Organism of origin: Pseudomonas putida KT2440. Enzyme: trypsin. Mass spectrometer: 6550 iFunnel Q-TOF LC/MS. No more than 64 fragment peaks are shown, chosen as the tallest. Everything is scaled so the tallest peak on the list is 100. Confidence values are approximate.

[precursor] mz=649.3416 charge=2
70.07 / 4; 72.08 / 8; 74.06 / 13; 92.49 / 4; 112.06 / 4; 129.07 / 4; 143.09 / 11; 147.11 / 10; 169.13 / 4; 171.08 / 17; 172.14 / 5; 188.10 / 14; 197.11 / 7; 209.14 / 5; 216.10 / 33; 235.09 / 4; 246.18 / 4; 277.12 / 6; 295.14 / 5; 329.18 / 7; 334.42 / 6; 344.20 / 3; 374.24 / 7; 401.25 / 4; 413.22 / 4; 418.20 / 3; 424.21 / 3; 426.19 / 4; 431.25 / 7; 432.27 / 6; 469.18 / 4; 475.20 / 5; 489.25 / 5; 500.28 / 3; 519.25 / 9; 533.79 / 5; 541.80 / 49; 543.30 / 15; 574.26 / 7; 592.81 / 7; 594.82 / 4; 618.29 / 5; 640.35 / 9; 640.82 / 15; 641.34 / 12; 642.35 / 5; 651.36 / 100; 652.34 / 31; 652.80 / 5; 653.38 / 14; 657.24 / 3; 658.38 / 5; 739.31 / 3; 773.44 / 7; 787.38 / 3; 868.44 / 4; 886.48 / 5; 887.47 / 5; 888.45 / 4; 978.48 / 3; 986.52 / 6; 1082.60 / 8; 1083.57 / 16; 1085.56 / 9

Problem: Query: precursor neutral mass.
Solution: 1296.669 Da, calculated as (m/z − 1.00728) × 2.

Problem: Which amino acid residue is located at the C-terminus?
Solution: Residue: lysine (K).

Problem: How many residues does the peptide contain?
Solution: 13 amino acid residues.

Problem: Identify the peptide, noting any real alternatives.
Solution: NTPVNNGGIGQVK
Estimated probability: 0.99

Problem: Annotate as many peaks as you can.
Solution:
ion	m/z
immonium P	70.07
immonium V	72.08
immonium T	74.06
y1	147.11
a2	188.10
b2	216.10
y2	246.18
b3-H2O	295.14
y3	374.24
y11++	541.80
precursor-H2O++	640.35
precursor-NH3++	640.82
y9	886.48
y11	1082.60

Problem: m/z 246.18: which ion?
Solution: m/z 246.18 = y2; the last 2 residues (VK), charge 1+.